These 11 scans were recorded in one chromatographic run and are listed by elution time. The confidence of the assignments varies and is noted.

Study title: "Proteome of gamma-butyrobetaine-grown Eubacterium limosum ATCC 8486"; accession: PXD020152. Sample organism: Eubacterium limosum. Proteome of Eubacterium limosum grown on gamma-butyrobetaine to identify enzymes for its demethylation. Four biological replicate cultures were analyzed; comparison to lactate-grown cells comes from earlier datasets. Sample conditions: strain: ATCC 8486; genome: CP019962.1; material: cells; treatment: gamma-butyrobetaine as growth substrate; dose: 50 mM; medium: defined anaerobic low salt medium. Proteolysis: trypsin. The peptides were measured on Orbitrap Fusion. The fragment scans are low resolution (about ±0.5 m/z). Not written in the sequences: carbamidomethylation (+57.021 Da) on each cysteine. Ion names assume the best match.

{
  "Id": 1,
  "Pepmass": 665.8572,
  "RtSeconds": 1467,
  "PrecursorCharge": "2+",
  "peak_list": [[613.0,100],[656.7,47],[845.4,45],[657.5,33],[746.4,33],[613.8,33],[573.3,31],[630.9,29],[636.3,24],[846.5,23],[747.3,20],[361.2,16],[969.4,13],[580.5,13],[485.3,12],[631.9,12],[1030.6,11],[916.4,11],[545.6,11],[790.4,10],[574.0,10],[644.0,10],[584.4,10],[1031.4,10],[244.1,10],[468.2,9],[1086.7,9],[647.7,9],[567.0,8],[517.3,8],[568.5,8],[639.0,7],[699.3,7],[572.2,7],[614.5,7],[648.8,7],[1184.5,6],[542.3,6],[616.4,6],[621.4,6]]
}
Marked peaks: none
First choice: unidentified

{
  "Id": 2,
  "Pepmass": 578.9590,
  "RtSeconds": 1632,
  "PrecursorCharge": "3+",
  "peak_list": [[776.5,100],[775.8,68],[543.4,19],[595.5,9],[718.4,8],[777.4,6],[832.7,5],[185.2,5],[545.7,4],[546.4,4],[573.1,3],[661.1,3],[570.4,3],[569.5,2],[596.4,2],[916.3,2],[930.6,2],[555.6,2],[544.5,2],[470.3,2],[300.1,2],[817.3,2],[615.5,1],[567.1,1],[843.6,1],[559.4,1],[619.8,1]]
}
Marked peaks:
* 545.7 = y11²⁺
* 595.5 = y12²⁺
* 661.1 = y13²⁺
* 718.4 = y14²⁺
* 775.8 = y15²⁺
* 832.7 = y16²⁺
* 185.2 = b2
* 546.4 = b5
* 573.1 = p-H2O³⁺
First choice: AIDDMVADGTAAEISKK
Confidence in the match: 90%
Molecular formula: C72H123N19O28S | Theoretical neutral mass: 1733.8506 Da | Intensity explained: 42%

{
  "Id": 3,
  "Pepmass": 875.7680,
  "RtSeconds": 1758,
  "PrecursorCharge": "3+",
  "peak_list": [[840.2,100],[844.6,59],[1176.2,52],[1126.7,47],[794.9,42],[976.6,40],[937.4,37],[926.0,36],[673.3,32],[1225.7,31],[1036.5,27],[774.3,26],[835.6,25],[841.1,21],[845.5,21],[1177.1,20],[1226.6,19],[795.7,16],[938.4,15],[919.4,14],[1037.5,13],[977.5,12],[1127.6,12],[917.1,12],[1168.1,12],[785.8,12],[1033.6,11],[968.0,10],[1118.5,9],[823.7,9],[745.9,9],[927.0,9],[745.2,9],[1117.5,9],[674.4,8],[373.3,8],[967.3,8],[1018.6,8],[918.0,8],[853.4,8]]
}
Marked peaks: none
First choice: no reliable match

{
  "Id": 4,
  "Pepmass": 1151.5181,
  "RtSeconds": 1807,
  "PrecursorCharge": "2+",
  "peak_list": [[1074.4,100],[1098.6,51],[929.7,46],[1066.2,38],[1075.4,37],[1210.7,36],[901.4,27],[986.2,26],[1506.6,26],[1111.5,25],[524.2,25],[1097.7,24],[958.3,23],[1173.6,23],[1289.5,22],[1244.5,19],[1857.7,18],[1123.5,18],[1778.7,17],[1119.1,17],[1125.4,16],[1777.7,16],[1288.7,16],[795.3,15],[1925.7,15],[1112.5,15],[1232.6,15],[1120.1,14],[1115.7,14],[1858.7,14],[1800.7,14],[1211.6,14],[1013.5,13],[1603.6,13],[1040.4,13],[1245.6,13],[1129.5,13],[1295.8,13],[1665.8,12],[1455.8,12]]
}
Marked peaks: none
First choice: no confident match

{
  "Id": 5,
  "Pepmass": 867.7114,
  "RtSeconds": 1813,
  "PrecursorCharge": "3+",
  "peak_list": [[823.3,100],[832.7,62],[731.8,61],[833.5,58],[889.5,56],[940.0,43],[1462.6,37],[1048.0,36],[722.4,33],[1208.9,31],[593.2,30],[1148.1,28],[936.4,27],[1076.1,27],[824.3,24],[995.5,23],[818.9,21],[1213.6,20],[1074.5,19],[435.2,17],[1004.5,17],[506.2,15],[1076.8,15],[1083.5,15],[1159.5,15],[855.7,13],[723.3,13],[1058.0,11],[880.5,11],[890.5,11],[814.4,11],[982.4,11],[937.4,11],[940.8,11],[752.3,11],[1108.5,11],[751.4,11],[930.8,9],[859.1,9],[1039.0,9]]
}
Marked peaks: none
First choice: no confident match

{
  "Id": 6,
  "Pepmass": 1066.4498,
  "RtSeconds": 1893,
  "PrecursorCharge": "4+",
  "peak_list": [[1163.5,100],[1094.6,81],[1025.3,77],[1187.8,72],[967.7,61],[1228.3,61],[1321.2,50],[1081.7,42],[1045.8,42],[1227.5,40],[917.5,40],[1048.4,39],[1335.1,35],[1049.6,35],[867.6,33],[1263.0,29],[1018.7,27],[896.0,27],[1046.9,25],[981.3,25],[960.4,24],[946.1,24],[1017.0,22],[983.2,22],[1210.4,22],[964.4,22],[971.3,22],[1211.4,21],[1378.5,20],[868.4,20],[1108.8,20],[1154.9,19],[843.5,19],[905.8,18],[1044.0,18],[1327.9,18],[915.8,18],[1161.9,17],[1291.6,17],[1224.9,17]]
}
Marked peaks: none
First choice: no confident match

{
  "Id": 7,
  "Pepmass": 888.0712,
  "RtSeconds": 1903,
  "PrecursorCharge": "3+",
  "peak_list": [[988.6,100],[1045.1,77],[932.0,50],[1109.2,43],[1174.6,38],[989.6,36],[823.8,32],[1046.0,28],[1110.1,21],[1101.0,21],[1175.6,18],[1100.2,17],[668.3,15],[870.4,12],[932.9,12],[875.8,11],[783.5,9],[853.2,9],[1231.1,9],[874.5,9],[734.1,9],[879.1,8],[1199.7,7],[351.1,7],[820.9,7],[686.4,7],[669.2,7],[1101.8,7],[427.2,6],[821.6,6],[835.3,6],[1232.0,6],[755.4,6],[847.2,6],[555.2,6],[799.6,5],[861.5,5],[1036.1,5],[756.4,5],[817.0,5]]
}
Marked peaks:
* 817.0 = y13²⁺
* 874.5 = y14²⁺
* 932.0 = y15²⁺
* 988.6 = y16²⁺
* 1045.1 = y17²⁺
* 1109.2 = y18²⁺
* 1174.6 = y19²⁺
* 783.5 = y19³⁺
* 1231.1 = y20²⁺
* 686.4 = b6
* 799.6 = b7
* 1036.1 = y17-H2O²⁺
* 1100.2 = y18-H2O²⁺
* 427.2 = b4-H2O
* 555.2 = b5-H2O
* 668.3 = b6-H2O
First choice: EALMQILDDEEMTDEEKHDEIK isolated at M+1
Confidence in the match: 90%
Molecular formula: C110H177N27O45S2 | Theoretical neutral mass: 2660.1833 Da | Intensity explained: 58%

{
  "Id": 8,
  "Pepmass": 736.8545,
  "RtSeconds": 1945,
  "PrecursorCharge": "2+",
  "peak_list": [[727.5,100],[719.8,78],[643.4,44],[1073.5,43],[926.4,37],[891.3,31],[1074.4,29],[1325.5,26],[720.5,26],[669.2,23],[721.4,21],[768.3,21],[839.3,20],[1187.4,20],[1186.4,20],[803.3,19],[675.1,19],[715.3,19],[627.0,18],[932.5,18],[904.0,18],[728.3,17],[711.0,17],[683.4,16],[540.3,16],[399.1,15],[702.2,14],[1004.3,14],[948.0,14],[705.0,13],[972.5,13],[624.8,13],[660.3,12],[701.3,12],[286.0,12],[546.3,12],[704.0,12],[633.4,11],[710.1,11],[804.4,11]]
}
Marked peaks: none
First choice: unassigned

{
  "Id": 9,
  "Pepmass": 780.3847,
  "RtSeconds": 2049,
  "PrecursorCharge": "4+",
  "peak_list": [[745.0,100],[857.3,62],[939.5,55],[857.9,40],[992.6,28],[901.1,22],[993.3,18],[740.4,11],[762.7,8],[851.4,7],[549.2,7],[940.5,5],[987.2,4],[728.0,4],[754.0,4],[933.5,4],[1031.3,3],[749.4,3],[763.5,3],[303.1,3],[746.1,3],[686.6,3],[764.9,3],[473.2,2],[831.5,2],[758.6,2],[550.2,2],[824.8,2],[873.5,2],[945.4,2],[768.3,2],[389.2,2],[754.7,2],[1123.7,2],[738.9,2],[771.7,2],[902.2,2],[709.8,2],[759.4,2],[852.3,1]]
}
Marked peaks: none
First choice: no peptide assigned

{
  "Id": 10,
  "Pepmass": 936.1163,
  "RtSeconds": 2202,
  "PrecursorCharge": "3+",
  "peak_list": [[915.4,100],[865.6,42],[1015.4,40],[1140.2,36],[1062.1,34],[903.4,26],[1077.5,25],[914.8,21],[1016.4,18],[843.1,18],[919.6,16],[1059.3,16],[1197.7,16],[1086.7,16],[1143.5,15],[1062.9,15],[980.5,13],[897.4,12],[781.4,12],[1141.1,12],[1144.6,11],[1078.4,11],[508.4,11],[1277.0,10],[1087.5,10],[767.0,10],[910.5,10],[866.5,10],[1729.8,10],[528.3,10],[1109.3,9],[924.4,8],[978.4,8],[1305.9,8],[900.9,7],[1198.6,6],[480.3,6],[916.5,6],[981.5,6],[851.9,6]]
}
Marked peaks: none
First choice: unassigned

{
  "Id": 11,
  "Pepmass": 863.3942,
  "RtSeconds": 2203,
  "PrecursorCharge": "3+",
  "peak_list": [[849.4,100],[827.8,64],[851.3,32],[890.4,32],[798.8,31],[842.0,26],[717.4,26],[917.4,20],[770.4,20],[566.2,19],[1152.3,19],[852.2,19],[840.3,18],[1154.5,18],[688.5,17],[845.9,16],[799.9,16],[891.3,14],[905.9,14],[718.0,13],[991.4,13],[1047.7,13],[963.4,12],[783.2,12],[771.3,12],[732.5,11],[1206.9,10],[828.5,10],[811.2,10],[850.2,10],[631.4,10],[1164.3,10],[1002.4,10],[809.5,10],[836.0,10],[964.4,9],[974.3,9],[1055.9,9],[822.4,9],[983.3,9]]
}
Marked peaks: none
First choice: not identified